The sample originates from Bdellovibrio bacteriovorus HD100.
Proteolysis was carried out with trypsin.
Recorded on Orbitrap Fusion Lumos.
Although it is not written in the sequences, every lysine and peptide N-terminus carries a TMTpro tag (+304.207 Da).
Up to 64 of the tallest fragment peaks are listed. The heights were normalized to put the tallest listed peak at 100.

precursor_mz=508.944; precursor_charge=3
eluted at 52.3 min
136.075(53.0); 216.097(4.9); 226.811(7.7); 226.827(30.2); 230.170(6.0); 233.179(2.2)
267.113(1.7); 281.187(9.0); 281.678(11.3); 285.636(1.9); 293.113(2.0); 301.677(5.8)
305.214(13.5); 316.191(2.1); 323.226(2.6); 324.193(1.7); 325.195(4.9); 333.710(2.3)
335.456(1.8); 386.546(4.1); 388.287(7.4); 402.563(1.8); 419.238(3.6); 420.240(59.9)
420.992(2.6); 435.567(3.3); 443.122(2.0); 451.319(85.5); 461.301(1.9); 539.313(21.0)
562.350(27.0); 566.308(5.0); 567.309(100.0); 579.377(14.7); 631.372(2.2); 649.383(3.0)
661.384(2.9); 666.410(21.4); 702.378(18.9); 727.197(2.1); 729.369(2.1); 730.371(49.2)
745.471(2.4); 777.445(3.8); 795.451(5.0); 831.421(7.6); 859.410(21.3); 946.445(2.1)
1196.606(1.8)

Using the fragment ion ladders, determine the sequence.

The precursor m/z of 508.944 at charge 3+ translates to a neutral mass of 1523.810 Da.

From a start of water plus a proton (19.018), the y ions read from the C-terminal end:
y1 451.319: +432.301 = K(+304.21)
y2 579.377: +128.058 = Q
y3 666.410: +87.033 = S
y4 795.451: +129.041 = E
The gap from the last y ion to the whole peptide (MH+) is 729.37, which corresponds to an open gap

The b-ion series, read from the N-terminus, with a start of 1.007 (one proton):
b1 420.240: +419.233 = D with the terminal +304.21
b2 567.309: +147.069 = F
b3 730.371: +163.062 = Y
b4 859.410: +129.039 = E
b5 946.445: +87.035 = S
From: last b ion; to: whole peptide (MH+ - H2O); difference: 560.36 = a gap that may be K(+304.21) + Q (this step gives no order)

The peptide that matches is DFYESQK, with a calculated mass of 1523.812 Da.

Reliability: secure, 99%
Labelled peaks:
m/z 136.075: Y immonium
m/z 216.097: internal SQ
m/z 281.678: y2-NH3^2+
m/z 293.113: internal YE
m/z 305.214: tag ion
m/z 325.195: y3-NH3^2+
m/z 333.710: y3^2+
m/z 420.240: b1
m/z 451.319: y1
m/z 539.313: a2
m/z 562.350: y2-NH3
m/z 567.309: b2
m/z 579.377: y2
m/z 649.383: y3-NH3
m/z 666.410: y3
m/z 702.378: a3
m/z 730.371: b3
m/z 777.445: y4-H2O
m/z 795.451: y4
m/z 831.421: a4
m/z 859.410: b4
m/z 946.445: b5